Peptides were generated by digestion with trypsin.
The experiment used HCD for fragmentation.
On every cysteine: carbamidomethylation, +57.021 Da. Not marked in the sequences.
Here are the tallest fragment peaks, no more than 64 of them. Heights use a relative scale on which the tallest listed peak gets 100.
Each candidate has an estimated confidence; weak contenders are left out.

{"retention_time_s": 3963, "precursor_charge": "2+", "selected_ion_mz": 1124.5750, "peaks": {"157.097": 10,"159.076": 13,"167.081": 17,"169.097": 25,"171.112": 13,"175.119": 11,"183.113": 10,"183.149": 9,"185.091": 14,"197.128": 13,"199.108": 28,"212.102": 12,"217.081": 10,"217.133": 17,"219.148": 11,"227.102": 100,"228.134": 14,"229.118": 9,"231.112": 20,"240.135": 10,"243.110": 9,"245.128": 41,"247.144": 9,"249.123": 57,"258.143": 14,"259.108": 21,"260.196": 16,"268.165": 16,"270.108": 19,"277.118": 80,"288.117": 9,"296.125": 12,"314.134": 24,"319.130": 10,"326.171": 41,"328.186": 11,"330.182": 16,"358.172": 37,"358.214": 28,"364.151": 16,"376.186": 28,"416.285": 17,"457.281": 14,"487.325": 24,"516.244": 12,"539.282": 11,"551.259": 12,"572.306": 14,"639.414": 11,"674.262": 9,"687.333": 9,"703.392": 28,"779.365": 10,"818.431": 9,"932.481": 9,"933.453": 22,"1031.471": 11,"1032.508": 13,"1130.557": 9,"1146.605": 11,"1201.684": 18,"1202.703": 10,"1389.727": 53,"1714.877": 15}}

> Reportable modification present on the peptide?
Modifications to report: none.

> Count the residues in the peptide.
Peptide length = 21 residues.

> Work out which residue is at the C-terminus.
The residue is lysine (K).

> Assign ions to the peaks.
260.20: y2 +LK
416.29: y4 +GV
487.33: y5 +A
703.39: y7 +SE
818.43: y8 +D
933.45: y9 +D
1032.51: y10 +V
1389.73: y13 +PFI
1714.88: y16 +PEV
277.12: b2 +EF
376.19: b3 +V
259.11: b2-H2O
358.17: b3-H2O
516.24: b5-H2O
249.12: a2
228.13: internal AGV
240.14: internal VAS-H2O
258.14: internal VAS
270.11: internal SEA-H2O
288.12: internal SEA
296.13: internal SPE-H2O
314.13: internal SPE
326.17: internal PEV
328.19: internal IVD
358.21: internal PFI
457.28: internal VPFI
572.31: internal PFIVD
687.33: internal PFIVDD

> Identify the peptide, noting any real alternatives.
* EFVASPEVPFIVDDSEAGVLK [0.99]

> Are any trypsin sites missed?
No site was missed.